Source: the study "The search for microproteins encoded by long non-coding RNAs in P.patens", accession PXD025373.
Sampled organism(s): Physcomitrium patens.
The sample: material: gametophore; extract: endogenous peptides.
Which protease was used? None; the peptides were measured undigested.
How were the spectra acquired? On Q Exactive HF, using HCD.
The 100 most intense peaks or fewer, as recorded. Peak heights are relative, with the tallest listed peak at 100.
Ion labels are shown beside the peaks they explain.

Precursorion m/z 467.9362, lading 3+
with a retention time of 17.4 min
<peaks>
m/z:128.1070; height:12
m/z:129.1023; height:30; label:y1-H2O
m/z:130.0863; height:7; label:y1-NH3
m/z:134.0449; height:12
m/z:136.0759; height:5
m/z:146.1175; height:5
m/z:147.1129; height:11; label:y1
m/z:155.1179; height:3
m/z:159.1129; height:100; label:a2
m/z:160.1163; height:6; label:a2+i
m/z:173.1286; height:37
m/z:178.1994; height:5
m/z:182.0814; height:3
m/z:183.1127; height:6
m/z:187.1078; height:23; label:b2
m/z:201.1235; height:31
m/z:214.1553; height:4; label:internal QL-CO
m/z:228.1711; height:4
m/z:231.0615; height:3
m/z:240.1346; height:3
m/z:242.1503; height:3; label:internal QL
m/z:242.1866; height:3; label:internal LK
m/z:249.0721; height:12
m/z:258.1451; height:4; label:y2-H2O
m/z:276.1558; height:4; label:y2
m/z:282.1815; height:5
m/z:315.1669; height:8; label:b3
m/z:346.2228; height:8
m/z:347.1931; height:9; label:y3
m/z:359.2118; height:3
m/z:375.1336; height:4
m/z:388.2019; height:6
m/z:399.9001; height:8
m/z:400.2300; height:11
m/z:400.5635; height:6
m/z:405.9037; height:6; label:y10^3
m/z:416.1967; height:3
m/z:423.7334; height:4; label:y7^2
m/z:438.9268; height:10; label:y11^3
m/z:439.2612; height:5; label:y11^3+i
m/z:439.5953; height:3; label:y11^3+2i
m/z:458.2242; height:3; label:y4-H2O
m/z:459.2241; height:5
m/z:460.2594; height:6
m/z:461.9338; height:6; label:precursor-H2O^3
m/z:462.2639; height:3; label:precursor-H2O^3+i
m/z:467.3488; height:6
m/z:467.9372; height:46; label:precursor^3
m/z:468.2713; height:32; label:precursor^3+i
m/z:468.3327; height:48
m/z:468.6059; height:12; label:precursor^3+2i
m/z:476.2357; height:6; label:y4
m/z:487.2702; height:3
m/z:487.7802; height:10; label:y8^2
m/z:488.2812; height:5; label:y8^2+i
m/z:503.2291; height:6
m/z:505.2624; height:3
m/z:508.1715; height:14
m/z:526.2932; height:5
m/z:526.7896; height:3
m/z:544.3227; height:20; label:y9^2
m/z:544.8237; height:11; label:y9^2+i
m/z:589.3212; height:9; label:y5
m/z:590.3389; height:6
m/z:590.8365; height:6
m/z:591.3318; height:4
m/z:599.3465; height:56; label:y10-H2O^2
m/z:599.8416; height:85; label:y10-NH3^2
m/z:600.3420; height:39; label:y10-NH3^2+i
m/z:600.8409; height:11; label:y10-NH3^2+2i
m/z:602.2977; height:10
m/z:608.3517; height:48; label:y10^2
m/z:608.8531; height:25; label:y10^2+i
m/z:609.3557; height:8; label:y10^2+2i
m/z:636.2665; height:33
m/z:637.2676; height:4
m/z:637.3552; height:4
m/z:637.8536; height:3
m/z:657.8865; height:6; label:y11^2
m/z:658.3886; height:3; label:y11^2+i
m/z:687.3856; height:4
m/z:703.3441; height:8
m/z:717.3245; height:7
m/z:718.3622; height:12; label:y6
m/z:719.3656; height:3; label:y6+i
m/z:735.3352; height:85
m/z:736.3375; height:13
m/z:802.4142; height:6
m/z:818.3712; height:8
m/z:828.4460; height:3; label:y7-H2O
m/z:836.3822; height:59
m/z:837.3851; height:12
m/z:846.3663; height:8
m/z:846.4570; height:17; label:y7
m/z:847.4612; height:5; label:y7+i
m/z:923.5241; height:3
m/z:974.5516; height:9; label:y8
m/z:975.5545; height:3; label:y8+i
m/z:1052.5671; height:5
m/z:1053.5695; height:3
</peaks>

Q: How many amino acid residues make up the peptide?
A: Residue count: 12.

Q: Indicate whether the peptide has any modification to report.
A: No, nothing to report.

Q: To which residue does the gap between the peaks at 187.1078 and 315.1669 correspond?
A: Subtraction gives 128.0591, which matches the residue mass of glutamine (Q) (128.0586).

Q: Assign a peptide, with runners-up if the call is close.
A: SVQLKKELEAEK, 0.99